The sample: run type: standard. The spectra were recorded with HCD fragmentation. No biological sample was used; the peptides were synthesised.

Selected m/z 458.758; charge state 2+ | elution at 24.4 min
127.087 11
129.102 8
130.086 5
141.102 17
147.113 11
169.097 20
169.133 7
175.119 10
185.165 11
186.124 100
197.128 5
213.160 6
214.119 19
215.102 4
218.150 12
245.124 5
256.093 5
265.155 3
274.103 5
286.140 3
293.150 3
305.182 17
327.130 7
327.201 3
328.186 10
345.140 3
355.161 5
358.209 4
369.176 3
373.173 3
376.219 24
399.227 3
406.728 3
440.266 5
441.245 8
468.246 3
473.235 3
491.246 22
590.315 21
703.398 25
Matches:
1) NVLVDASAK, 99%
Modifications: none | Explained intensity: 74% | Order not fixed by the main ion series: N1-V2
Peaks accounted for:
147.113 → y1
218.150 → y2
305.182 → y3
376.219 → y4
491.246 → y5
590.315 → y6
703.398 → y7
214.119 → b2
327.201 → b3
129.102 → y1-H2O
130.086 → y1-NH3
358.209 → y4-H2O
473.235 → y5-H2O
186.124 → a2
185.165 → internal VL-CO
213.160 → internal VL
215.102 → internal VD
256.093 → internal DAS-H2O
274.103 → internal DAS
286.140 → internal VDA
328.186 → internal LVD
345.140 → internal DASA
373.173 → internal VDAS
399.227 → internal LVDA